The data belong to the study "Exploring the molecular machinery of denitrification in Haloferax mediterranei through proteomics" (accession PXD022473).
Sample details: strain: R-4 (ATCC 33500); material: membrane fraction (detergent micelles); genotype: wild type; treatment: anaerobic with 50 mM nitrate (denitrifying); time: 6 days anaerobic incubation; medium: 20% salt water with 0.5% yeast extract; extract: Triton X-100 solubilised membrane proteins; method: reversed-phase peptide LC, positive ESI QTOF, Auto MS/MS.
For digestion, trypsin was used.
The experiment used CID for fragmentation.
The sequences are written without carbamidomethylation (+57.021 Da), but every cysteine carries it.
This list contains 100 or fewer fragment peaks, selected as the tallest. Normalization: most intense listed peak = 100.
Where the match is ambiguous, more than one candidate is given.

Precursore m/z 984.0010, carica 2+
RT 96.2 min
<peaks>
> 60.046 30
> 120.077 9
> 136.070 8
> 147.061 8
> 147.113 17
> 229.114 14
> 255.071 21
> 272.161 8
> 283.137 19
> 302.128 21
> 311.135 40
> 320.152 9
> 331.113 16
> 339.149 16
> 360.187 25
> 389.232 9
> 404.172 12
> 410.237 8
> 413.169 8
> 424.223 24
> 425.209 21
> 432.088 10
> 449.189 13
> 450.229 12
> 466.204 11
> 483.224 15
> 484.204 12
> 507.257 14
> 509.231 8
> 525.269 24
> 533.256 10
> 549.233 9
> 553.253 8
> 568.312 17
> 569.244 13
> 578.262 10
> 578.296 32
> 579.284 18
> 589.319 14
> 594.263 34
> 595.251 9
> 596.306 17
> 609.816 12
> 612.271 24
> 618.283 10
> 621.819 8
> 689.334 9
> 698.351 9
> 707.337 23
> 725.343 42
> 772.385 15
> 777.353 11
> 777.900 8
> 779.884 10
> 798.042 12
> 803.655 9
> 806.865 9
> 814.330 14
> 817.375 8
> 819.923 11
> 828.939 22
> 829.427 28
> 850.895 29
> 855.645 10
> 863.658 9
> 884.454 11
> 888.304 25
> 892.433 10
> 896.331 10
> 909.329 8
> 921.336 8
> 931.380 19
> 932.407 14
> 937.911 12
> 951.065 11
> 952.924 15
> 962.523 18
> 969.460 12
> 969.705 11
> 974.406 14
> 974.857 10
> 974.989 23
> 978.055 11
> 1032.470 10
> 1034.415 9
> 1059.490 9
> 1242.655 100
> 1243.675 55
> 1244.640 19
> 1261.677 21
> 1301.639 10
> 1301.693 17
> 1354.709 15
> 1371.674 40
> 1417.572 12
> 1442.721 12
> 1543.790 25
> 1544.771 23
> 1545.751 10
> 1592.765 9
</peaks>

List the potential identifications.
FYITAEPLSQDIVDDIK, 0.99

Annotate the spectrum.
1242.66 y11+ | 725.34 b6+ | 311.14 b2+ | 1371.67 y12+ | 578.30 b5-H2O+ | 1543.79 y14+ | 525.27 b4+ | 424.22 b3+ | 974.99 precursor-H2O++ | 707.34 b6-H2O+ | 828.94 y15++ | 568.31 a5+ | 147.11 y1+ | 596.31 b5+ | 772.39 y14++ | 507.26 b4-H2O+ | 589.32 y5+ | 1442.72 y13+ | 819.92 y15-H2O++ | 1592.77 b14+

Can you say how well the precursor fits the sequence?
The calculated m/z equals 984.0040; accordingly, the error equals -3.1 ppm.

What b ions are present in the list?
b2, b3, b4, b5, b6 and b14.

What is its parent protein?
Elongation factor 2 (tef2, I3R1H0), residues 487 to 503.

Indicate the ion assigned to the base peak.
The ion at m/z 1242.655 is y11+, corresponding to the last 11 residues (PLSQDIVDDIK), charge 1+.